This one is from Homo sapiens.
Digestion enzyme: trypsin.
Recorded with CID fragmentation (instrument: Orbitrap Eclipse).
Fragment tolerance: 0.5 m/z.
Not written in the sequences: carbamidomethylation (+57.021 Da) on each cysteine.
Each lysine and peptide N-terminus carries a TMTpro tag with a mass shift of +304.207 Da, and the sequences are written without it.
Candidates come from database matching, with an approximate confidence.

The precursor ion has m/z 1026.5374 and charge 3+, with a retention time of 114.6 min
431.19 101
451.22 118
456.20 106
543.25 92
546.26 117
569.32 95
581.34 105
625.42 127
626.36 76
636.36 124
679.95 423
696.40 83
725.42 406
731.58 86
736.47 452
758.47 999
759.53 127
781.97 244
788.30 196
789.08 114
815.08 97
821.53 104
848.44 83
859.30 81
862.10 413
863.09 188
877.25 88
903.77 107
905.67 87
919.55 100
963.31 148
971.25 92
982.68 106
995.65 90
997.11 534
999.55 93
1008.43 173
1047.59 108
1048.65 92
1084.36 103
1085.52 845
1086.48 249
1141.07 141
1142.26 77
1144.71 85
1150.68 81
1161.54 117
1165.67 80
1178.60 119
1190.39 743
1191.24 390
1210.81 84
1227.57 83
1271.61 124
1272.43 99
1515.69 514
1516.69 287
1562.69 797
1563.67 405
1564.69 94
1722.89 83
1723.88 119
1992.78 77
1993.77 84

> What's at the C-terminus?
Lysine (K)

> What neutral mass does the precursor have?
Neutral mass: 3076.590 Da; formula: (m/z − 1.00728) × 3.

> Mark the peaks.
y1 +K at 451.22, y3 +SS at 625.42, y4 +A at 696.40, y5 +Y at 859.30, y7 +PE at 1085.52, y7++ at 543.25, y8 +W at 1271.61, y8++ at 636.36, y10 +PF at 1515.69, y10++ at 758.47, y11++ +I at 815.08, b5 at 919.55, b7 +LE at 1161.54, b7++ at 581.34, b9++ +QC at 725.42, b10 +I at 1562.69, b10++ at 781.97, b13 +PFW at 1992.78, b13++ at 997.11, b17++ at 1227.57, b11-H2O++ at 821.53, y7 iso1 at 1086.48, y8 iso1 at 1272.43, y10 iso1 at 1516.69, b10 iso1 at 1563.67, b13 iso1 at 1993.77

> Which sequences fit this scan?
  WLSLDLEQCIPFWPEYASSK | 99%